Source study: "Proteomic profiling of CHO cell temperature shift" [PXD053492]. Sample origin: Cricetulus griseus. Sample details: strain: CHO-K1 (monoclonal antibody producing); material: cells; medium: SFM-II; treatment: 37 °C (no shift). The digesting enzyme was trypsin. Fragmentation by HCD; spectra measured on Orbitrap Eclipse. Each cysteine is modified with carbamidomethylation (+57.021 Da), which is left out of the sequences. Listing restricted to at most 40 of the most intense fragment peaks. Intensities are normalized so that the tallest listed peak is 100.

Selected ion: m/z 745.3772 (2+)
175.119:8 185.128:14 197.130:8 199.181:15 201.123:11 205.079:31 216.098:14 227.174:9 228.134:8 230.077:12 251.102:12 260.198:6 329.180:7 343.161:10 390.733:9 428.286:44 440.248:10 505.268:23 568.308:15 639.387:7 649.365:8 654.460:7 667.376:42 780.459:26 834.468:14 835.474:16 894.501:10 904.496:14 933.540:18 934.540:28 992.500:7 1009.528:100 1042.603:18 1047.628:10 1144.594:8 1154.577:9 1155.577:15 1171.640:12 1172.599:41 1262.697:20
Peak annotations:
y2 205.079
b5 440.248
b6 568.308
b7 667.376
b8 780.459
b9 894.501
b10 1009.528
b11 1172.599
b7-H2O 649.365
b10-NH3 992.500
b11-H2O 1154.577
b11-NH3 1155.577
a11 1144.594
int(LA) 185.128
int(QV) 228.134
int(ND) 230.077
int(LND) 343.161
Assignment: TPAGLQVLNDYLAD, firm, 98%
PTMs: none | Share of listed intensity explained: 53% | Cleavages seen: 8 of 13 | Observed mass: 1488.740 Da | Order not shown by the fragments: T1-L5, A13-D14